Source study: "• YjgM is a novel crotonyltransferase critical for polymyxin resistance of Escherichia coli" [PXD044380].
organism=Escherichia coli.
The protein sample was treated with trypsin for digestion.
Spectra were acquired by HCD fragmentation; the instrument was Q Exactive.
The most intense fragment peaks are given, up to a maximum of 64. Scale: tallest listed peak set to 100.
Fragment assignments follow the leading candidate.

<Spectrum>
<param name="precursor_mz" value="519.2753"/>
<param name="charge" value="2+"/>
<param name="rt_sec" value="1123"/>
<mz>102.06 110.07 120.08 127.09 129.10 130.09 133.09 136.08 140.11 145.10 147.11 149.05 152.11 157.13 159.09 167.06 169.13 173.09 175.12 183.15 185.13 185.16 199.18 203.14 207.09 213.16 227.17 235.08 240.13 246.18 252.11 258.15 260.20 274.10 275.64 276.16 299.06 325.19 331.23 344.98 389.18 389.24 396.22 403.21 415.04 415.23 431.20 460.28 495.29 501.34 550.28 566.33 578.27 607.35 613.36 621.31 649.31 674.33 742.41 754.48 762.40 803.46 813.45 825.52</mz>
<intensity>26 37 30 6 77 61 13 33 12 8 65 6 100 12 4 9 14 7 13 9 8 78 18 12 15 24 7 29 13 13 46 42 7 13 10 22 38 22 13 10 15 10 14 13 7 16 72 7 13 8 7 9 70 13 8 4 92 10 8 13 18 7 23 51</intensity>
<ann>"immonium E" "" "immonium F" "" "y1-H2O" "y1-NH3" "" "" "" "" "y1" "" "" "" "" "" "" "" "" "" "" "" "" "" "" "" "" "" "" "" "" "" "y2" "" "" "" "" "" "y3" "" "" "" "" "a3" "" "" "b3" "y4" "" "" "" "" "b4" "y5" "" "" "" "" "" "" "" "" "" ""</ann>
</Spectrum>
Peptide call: [+42.0106]-MTRFEAIK, probability 98%
Modifications: acetylation on the N-terminus; Molecular formula: C46H76N12O13S; Calculated mass: 1036.5376 Da; Error: -1.4 ppm; Bond coverage: 5 of 7; From protein: Uncharacterized protein (ECs_5362, Q8X446); Position in protein: 1-8